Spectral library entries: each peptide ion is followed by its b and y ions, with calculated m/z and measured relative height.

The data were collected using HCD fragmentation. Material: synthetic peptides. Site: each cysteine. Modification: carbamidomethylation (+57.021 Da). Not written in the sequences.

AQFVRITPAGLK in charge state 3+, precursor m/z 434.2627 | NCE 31
147.113 20 y1
200.103 22 b2
243.158 3 y5²⁺
260.197 5 y2
301.674 2 b5²⁺
317.218 8 y3
388.255 4 y4
428.274 3 y8²⁺
477.808 13 y9²⁺
485.308 17 y5
551.343 100 y10²⁺
586.356 2 y6
602.341 2 b5
615.372 16 y11²⁺
699.440 2 y7

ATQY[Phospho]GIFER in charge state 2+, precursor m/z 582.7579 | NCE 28
173.092 16 b2
175.119 16 y1
301.151 3 b3
304.162 19 y2
451.230 70 y3
496.716 52 y7²⁺
544.180 6 b4
547.239 40 y8²⁺
564.314 10 y4
601.202 2 b5
621.336 67 y5
714.286 1 b6
864.365 100 y6
992.424 19 y7
1093.471 2 y8

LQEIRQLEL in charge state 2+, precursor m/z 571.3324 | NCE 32
132.102 12 y1
242.150 45 b2
261.145 3 y2
320.692 1 b5²⁺
371.193 13 b3
384.722 10 b6²⁺
441.264 2 b7²⁺
484.277 2 b4
505.785 18 b8²⁺
640.378 18 b5
658.388 19 y5
768.436 19 b6
771.472 29 y6
881.520 18 b7
900.515 100 y7
1010.563 15 b8
1028.573 14 y8

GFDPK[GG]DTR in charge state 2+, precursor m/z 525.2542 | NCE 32
175.119 3 y1
205.097 25 b2
276.167 51 y2
320.124 11 b3
365.696 100 y5²⁺
391.194 9 y3
423.209 18 y6²⁺
496.743 2 y7²⁺
633.331 9 y4
730.384 81 y5
774.342 1 b6
845.411 28 y6

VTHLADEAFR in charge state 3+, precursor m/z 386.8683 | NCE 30
175.119 35 y1
197.116 4 y3²⁺
201.123 6 b2
319.169 6 b6²⁺
322.187 100 y2
338.182 50 b3
393.224 99 y3
451.266 15 b4
479.741 17 y8²⁺
522.267 41 y4
530.265 18 y9²⁺
708.331 43 y6
766.373 9 b7
821.415 51 y7

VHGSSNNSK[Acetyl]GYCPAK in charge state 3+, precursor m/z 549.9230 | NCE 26
147.113 5 y1
218.150 2 y2
237.135 10 b2
294.156 1 b3
315.203 25 y3
319.652 2 y5²⁺
348.163 2 y6²⁺
348.657 6 b7²⁺
381.188 2 b4
392.173 5 b8²⁺
433.215 11 y7²⁺
468.220 7 b5
475.233 12 y4
476.731 11 y8²⁺
477.225 5 b9²⁺
505.736 2 b10²⁺
533.753 2 y9²⁺
582.263 13 b6
587.268 1 b11²⁺
638.297 10 y5
695.318 100 y6
696.306 41 b7
706.317 2 y13²⁺
783.338 20 b8
865.424 28 y7
952.456 10 y8
953.444 4 b9
1010.465 3 b10

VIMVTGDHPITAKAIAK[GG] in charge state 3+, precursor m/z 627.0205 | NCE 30
213.160 30 b2
261.156 17 y1
332.193 21 y2
344.200 8 b3
443.269 1 b4
445.277 4 y3
513.819 3 y9²⁺
516.314 3 y4
582.348 8 y10²⁺
639.862 1 y11²⁺
644.409 2 y5
668.373 8 y12²⁺
715.446 3 y6
718.896 37 y13²⁺
768.431 40 y14²⁺
816.494 4 y7
833.951 100 y15²⁺
890.493 9 y16²⁺
1026.631 14 y9
1163.690 1 y10
1335.738 5 y12